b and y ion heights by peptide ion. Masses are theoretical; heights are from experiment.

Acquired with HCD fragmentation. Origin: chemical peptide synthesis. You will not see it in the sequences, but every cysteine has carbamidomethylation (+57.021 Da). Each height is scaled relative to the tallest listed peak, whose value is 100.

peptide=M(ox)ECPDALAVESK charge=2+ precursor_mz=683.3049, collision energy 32
{147.113, 26} (y1)
{234.145, 34} (y2)
{277.085, 38} (b2)
{363.187, 18} (y3)
{437.116, 50} (b3)
{462.256, 15} (y4)
{465.251, 10} (y9^2)
{533.293, 26} (y5)
{545.266, 15} (y10^2)
{646.377, 11} (y6)
{717.414, 14} (y7)
{832.441, 9} (y8)
{904.354, 4} (b8)
{929.494, 100} (y9)
{1089.525, 28} (y10)
{1218.567, 4} (y11)

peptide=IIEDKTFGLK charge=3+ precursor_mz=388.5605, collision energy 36
{147.113, 100} (y1)
{159.113, 13} (y3^2)
{227.175, 4} (b2)
{260.197, 28} (y2)
{317.218, 36} (y3)
{464.287, 37} (y4)
{565.334, 37} (y5)
{693.429, 9} (y6)
{808.456, 16} (y7)
{937.499, 13} (y8)

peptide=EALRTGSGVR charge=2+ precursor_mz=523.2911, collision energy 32
{175.119, 100} (y1)
{201.087, 22} (b2)
{314.171, 5} (b3)
{331.209, 5} (y3)
{358.190, 10} (b7^2)
{366.709, 6} (y7^2)
{423.251, 11} (y8^2)
{458.770, 90} (y9^2)
{470.272, 14} (b4)
{475.262, 33} (y5)
{571.320, 7} (b5)
{576.310, 68} (y6)
{628.341, 5} (b6)
{715.373, 41} (b7)
{772.395, 27} (b8)
{871.463, 52} (b9)

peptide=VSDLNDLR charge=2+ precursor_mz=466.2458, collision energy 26
{175.119, 4} (y1)
{187.108, 26} (b2)
{288.203, 18} (y2)
{302.135, 14} (b3)
{373.196, 1} (y6^2)
{403.230, 4} (y3)
{415.219, 2} (b4)
{416.712, 5} (y7^2)
{517.273, 27} (y4)
{630.357, 23} (y5)
{644.289, 2} (b6)
{745.384, 85} (y6)
{832.416, 100} (y7)

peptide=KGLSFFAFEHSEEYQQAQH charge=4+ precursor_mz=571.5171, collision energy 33
{156.077, 100} (y1)
{186.124, 2} (b2)
{242.119, 2} (y4^2)
{284.135, 8} (y2)
{299.208, 5} (b3)
{340.692, 1} (b6^2)
{355.172, 23} (y3)
{386.240, 5} (b4)
{483.231, 15} (y4)
{533.308, 26} (b5)
{582.795, 9} (b10^2)
{611.290, 4} (y5)
{626.311, 12} (b11^2)
{628.768, 2} (y10^2)
{667.311, 5} (b17^3)
{680.377, 12} (b6)
{690.833, 21} (b12^2)
{693.289, 3} (y11^2)
{751.414, 6} (b7)
{755.354, 53} (b13^2)
{802.342, 2} (y13^2)
{836.886, 11} (b14^2)
{898.482, 2} (b8)
{1027.525, 6} (b9)
{1164.584, 2} (b10)

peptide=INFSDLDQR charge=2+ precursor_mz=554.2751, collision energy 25
{175.119, 3} (y1)
{228.134, 83} (b2)
{303.178, 27} (y2)
{375.203, 13} (b3)
{418.204, 12} (y3)
{440.712, 9} (y7^2)
{462.235, 3} (b4)
{497.733, 9} (y8^2)
{531.289, 15} (y4)
{577.262, 2} (b5)
{646.315, 32} (y5)
{733.348, 62} (y6)
{805.373, 2} (b7)
{880.416, 100} (y7)
{994.459, 31} (y8)

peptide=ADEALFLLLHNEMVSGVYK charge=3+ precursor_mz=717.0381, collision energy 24
{147.113, 2} (y1)
{187.071, 31} (b2)
{310.176, 6} (y2)
{316.114, 28} (b3)
{387.151, 27} (b4)
{466.266, 2} (y4)
{500.235, 15} (b5)
{553.298, 7} (y5)
{582.279, 16} (y10^2)
{638.821, 17} (y11^2)
{647.304, 6} (b6)
{652.366, 7} (y6)
{683.854, 3} (b12^2)
{695.363, 27} (y12^2)
{751.905, 40} (y13^2)
{760.388, 5} (b7)
{783.407, 7} (y7)
{825.440, 100} (y14^2)
{873.472, 6} (b8)
{881.982, 57} (y15^2)
{912.450, 2} (y8)
{917.500, 37} (y16^2)
{982.021, 26} (y17^2)
{1026.492, 6} (y9)
{1039.535, 7} (y18^2)
{1163.551, 5} (y10)
{1276.635, 2} (y11)
{1366.700, 1} (b12)

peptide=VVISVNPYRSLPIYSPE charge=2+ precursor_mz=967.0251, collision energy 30
{148.060, 2} (y1)
{199.144, 13} (b2)
{245.113, 100} (y2)
{312.228, 3} (b3)
{332.145, 23} (y3)
{399.260, 4} (b4)
{495.209, 2} (y4)
{558.314, 2} (b10^2)
{612.372, 1} (b6)
{663.382, 1} (b12^2)
{705.345, 6} (y6)
{1115.621, 2} (b10)
{1228.705, 14} (b11)
{1321.679, 6} (y11)
{1435.722, 5} (y12)
{1438.842, 6} (b13)
{1601.905, 5} (b14)
{1621.822, 1} (y14)
{1688.937, 6} (b15)

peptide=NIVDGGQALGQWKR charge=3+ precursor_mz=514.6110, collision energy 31
{175.119, 8} (y1)
{228.134, 21} (b2)
{303.214, 3} (y2)
{327.203, 4} (b3)
{337.690, 2} (y5^2)
{394.232, 2} (y6^2)
{429.751, 3} (y7^2)
{489.293, 4} (y3)
{493.780, 3} (y8^2)
{522.291, 4} (y9^2)
{550.802, 33} (y10^2)
{608.315, 44} (y11^2)
{617.352, 4} (y4)
{657.849, 100} (y12^2)
{674.373, 26} (y5)
{787.457, 14} (y6)
{858.494, 14} (y7)
{986.553, 2} (y8)
{1043.574, 1} (y9)
{1100.596, 3} (y10)
{1215.623, 1} (y11)

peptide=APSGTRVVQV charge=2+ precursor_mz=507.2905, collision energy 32
{118.086, 6} (y1)
{169.097, 17} (b2)
{246.145, 7} (y2)
{256.129, 3} (b3)
{335.188, 3} (b7^2)
{345.213, 1} (y3)
{384.722, 3} (b8^2)
{448.751, 6} (b9^2)
{471.772, 49} (y9^2)
{570.299, 4} (b6)
{669.368, 7} (b7)
{701.430, 5} (y6)
{758.452, 26} (y7)
{768.436, 20} (b8)
{845.484, 100} (y8)
{896.495, 8} (b9)
{942.537, 9} (y9)

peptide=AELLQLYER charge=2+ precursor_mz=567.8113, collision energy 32
{175.119, 16} (y1)
{201.087, 85} (b2)
{304.162, 9} (y2)
{314.171, 48} (b3)
{354.687, 2} (y5^2)
{411.229, 2} (y6^2)
{427.255, 5} (b4)
{467.225, 29} (y3)
{555.314, 2} (b5)
{580.309, 49} (y4)
{708.367, 100} (y5)
{821.452, 75} (y6)
{934.536, 50} (y7)
{1063.578, 2} (y8)